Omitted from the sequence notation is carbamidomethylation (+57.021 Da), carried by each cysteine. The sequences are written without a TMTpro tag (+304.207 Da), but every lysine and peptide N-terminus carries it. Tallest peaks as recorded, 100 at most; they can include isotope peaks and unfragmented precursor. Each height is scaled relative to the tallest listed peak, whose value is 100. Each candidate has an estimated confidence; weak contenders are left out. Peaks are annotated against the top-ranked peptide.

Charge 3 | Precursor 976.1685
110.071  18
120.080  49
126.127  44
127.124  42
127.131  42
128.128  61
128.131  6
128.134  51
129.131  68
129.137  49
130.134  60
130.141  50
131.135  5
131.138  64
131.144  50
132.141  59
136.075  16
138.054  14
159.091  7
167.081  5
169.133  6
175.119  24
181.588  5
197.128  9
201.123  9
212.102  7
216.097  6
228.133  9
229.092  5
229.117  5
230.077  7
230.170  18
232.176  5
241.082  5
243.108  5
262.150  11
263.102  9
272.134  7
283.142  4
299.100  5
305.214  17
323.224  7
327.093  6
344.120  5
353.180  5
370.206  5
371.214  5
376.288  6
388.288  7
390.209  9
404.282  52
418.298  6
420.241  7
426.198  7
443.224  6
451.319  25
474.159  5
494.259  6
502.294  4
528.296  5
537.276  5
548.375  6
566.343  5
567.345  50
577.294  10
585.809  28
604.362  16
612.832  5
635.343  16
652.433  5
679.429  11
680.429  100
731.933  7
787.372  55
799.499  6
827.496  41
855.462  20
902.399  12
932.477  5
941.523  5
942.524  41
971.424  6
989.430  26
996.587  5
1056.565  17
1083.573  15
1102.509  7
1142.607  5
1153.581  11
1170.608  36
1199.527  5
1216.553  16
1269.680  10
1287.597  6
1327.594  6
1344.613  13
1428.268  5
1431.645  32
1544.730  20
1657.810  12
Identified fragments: y1 +R 175.119 | y3 +TN 390.209 | y4 +F 537.276 | y6 +SY 787.372 | y7 +D 902.399 | y8 +S 989.430 | y9 +L 1102.509 | y10 +N 1216.553 | y11 +A 1287.597 | y12 +G 1344.613 | y13 +S 1431.645 | y14 +L 1544.730 | y15 +I 1657.810 | b1 +V 404.282 | b2 +Y 567.345 | b3 +L 680.429 | b4 +F 827.496 | b5 +D 942.524 | b6 +N 1056.565 | b7 +N 1170.608 | b8 +V 1269.680 | y2-NH3 272.134 | y8-H2O 971.424 | y10-NH3 1199.527 | y12-NH3 1327.594 | b7-NH3 1153.581 | a1 376.288 | a3 652.433 | a4 799.499 | a7 1142.607 | int(LS) 201.123 | int(TN) 216.097 | int(NL) 228.133 | int(NN) 229.092 | int(DN) 230.077 | int(GAN) 243.108 | int(FD) 263.102 | int(DNN) 344.120 | F immonium 120.080 | Y immonium 136.075 | whole tag 305.214 | tag reporter 126.127 | tag reporter 127.124 | tag reporter 127.131 | tag reporter 128.128 | tag reporter 128.131 | tag reporter 128.134 | tag reporter 129.131 | tag reporter 129.137 | tag reporter 130.134 | tag reporter 130.141 | tag reporter 131.135 | tag reporter 131.138 | tag reporter 131.144 | tag reporter 132.141
Top hit: VYLFDNNVILSGANLSDSYFTNR
Match probability: 99%
Modified residues: only the fixed ones | Chemical formula: C126[13C]7H201N31[15N]2O41 | Error: +0.1 ppm | Explained intensity: 79% | Bonds covered: 20 of 22 | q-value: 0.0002 | Precursor neutral mass: 2925.484 Da

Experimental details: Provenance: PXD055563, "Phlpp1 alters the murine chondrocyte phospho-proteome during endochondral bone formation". The sample derives from Mus musculus. Recorded for this sample: material: chondrocytes; extract: total protein (unenriched); fraction: 03. Cleavage enzyme: trypsin. Instrument = Orbitrap Fusion Lumos.